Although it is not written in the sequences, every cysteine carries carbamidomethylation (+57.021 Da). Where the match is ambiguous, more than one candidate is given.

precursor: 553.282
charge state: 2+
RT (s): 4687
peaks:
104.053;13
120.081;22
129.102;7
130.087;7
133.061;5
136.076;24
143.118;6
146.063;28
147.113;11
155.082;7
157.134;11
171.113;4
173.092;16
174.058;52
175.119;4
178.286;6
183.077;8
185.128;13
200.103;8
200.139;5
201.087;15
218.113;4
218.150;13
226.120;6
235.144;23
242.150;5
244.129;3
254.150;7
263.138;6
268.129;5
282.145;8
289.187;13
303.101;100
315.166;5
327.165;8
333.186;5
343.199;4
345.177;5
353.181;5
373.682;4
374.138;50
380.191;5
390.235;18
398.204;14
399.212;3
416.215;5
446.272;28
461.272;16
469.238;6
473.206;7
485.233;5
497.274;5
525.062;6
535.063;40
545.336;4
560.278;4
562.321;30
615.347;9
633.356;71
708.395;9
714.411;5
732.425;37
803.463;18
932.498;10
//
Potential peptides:
1) [Acetyl]-MEAVATATAAK (prob. 0.99)
Chemical formula: C46H80N12O17S
Backbone bonds with an ion: 10 of 10
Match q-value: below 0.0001
Taxon: Homo sapiens
Precursor neutral mass: 1104.549 Da
Peak annotations: 104.053 is Imm-M; 129.102 is y1-H2O; 130.087 is y1-NH3; 143.118 is internal AV-CO; 146.063 is a1; 147.113 is y1; 155.082 is internal AT-H2O; 171.113 is internal AV; 173.092 is internal AT; 174.058 is b1; 183.077 is internal EA-H2O; 200.139 is y2-H2O; 201.087 is internal EA; 218.150 is y2; 226.120 is internal ATA-H2O; 242.150 is internal AVA; 244.129 is internal ATA; 289.187 is y3; 303.101 is b2; 315.166 is internal ATAA; 343.199 is internal AVAT; 345.177 is internal ATAT; 374.138 is b3; 390.235 is y4; 461.272 is y5; 473.206 is b4; 562.321 is y6; 615.347 is y7-H2O; 633.356 is y7; 714.411 is y8-H2O; 732.425 is y8; 803.463 is y9; 932.498 is y10

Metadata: Source organism: Homo sapiens. Proteolytic enzyme: trypsin. For these measurements the instrument was Orbitrap Fusion Lumos and fragmentation was done by HCD.